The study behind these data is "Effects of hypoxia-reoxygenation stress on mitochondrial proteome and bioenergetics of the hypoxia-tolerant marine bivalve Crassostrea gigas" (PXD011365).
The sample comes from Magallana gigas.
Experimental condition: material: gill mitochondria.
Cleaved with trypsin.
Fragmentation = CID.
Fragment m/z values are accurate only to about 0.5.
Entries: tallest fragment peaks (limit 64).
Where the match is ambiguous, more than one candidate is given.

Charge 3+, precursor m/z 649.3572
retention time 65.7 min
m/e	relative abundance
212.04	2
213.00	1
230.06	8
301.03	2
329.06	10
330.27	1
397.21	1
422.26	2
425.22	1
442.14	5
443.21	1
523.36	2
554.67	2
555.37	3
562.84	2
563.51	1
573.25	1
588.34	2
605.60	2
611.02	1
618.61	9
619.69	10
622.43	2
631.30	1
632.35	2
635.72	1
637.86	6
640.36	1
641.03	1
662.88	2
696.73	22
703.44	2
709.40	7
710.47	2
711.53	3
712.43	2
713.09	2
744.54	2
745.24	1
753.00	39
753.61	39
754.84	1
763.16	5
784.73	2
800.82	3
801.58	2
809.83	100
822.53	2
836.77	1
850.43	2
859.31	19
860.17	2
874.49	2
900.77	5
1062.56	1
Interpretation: DNVIIRPGQMLSVTFQK, high
Elemental formula: C86H144N24O25S; Calculated monoisotopic mass: 1945.0455 Da; Error: +2.2 ppm; Matched intensity: 73%
Fragment annotation: y14(2+) (809.83); y13(2+) (753.00); y12(2+) (696.73); y15(2+) (859.31); b3 (329.06); b11(2+) (619.69); y11(2+) (618.61); b2 (230.06); y6 (709.40); b4 (442.14); b16(2+) (900.77); b14(2+) (763.16); b6 (711.53); b5 (555.37); y4 (523.36); y7 (822.53); b10(2+) (562.84); y5 (622.43); y6 M+1 (710.47); b4 M+1 (443.21)